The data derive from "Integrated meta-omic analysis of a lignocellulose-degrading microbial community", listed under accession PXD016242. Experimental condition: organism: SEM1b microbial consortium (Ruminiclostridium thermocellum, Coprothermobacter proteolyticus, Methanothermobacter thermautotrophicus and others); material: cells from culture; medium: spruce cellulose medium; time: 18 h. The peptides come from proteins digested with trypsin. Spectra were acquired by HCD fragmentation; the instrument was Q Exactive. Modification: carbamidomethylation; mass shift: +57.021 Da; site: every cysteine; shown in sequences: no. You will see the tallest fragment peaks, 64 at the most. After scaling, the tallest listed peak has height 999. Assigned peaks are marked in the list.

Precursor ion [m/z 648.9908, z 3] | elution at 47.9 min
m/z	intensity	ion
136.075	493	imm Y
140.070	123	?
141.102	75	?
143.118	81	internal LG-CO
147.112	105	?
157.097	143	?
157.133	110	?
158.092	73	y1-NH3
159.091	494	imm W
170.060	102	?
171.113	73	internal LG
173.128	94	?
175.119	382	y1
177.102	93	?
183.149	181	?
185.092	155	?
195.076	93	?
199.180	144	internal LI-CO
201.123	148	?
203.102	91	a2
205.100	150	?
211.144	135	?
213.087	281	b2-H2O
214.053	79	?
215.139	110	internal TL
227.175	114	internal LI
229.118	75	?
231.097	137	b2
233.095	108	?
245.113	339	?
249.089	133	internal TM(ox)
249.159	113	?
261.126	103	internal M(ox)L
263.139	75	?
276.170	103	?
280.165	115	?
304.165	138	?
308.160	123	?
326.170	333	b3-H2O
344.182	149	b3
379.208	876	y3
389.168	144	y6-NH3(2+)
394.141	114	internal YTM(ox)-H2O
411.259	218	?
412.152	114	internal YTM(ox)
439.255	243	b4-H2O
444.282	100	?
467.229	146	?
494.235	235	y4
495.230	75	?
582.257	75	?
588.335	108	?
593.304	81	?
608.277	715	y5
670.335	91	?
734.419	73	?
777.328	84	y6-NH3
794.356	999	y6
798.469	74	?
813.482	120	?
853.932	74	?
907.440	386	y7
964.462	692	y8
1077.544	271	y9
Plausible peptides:
1. ETLIYTM(ox)LGLWNDGFR (prob. 0.99)
Calculated mass: 1943.9451 Da
Error: +2.8 ppm
Explained intensity: 66%
Cleavages seen: 10 of 15
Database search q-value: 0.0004
From protein: Putative creatinine amidohydrolase (Cst_c10320, L7VIX2)
Location: 151-166
Taxon: Thermoclostridium stercorarium
Neutral mass: 1943.951 Da
Residues the ladder does not order: E1-T2, I4-M7, G14-F15